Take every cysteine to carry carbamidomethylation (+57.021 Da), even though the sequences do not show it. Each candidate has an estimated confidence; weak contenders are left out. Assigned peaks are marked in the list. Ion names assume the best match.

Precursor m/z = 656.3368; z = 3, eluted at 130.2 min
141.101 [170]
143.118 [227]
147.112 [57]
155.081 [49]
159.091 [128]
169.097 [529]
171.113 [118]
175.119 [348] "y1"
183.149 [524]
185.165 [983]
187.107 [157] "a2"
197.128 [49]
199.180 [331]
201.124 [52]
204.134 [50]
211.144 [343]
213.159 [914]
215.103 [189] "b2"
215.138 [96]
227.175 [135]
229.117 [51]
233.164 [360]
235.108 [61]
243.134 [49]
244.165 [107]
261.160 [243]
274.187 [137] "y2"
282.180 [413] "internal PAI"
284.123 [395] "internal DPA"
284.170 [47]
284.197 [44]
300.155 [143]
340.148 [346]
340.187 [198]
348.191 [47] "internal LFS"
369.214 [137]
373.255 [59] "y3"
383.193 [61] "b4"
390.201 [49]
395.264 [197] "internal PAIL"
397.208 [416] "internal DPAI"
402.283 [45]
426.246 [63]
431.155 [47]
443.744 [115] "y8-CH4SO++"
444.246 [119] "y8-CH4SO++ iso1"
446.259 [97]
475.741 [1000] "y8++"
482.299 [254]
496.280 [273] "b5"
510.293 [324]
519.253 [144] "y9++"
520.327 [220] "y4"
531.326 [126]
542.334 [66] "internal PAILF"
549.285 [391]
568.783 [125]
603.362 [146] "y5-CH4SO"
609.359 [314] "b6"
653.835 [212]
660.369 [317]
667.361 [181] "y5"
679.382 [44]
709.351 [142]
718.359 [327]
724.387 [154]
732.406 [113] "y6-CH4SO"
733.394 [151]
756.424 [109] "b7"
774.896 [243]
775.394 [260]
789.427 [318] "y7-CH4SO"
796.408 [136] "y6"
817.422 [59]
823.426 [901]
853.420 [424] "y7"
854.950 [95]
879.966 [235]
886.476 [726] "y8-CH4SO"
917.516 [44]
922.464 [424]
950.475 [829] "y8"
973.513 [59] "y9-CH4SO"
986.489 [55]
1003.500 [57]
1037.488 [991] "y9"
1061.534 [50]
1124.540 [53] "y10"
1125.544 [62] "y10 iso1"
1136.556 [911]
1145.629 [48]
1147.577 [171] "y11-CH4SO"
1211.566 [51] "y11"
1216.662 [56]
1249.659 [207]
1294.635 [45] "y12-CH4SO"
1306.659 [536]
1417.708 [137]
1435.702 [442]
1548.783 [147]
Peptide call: VDPAILFSSSPGEM(+15.99)FVVR
Conf.: 0.99
Also possible: none close
PTMs: oxidation on M14
Theoretical neutral mass: 1965.9870 Da
Intensity explained: 39%
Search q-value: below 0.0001
Protein's organism: Bdellovibrio bacteriovorus
Observed mass: 1965.989 Da
Order not shown by the fragments: V1-D2, P3-A4

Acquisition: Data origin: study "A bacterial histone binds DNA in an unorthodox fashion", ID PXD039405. Digest: trypsin. Fragmentation = HCD.